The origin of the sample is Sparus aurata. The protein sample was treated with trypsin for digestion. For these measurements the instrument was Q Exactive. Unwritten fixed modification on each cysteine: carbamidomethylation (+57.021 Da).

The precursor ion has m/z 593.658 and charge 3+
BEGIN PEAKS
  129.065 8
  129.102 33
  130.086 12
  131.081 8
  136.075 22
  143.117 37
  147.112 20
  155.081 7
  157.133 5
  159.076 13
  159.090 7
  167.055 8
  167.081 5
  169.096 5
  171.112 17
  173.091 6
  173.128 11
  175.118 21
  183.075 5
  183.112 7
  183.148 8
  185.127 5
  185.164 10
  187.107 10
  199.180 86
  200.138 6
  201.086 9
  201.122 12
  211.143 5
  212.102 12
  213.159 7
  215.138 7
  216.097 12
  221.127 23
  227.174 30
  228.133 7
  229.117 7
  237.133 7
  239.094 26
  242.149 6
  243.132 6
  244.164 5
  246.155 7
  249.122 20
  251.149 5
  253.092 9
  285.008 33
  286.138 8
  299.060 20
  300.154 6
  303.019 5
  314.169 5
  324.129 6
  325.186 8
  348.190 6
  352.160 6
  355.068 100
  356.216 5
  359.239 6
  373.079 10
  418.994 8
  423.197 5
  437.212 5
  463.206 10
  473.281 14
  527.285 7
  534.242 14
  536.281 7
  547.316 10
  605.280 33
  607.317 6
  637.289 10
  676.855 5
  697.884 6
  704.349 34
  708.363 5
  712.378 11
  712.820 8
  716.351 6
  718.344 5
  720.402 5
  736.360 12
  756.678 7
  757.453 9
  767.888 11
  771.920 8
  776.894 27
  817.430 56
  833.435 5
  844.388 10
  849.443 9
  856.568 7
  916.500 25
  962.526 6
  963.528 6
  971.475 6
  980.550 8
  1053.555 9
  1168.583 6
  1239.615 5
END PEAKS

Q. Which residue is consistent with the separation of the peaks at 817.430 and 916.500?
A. A gap of 99.070 fits valine (V), residue mass 99.068.

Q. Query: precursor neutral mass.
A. The expression (m/z − 1.00728) × 3 evaluates to 1777.952 Da.

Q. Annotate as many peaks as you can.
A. 175.118 = y1 | 463.206 = y4 | 534.242 = y5 | 605.280 = y6 | 704.349 = y7 | 817.430 = y8 | 916.500 = y9 | 1053.555 = y10 | 527.285 = y10²⁺ | 1168.583 = y11 | 1239.615 = y12 | 676.855 = y13²⁺ | 712.378 = y14²⁺ | 776.894 = y15²⁺ | 833.435 = y16²⁺ | 227.174 = b2 | 356.216 = b3 | 962.526 = b9 | 767.888 = y15-H2O²⁺ | 199.180 = a2 | 242.149 = internal-VAA | 300.154 = internal-LAD | 314.169 = internal-IEA | 324.129 = internal-ADH | 352.160 = internal-DHV | 423.197 = internal-ADHV | 437.212 = internal-LADH | 963.528 = b9 isotope

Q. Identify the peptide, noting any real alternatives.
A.
#1 LIEALADHVIVAAACGR (prob. 99%)

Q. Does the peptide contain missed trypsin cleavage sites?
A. Zero missed sites.

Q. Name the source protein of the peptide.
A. Regulator of chromosome condensation 2 (RCC2, A0A671VEK8), residues 177 to 193.

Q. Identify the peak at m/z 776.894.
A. The peak at m/z 776.894 comes from y15²⁺, that is, the last 15 residues (EALADHVIVAAACGR), charge 2+.

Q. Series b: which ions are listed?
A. b2, b3 and b9.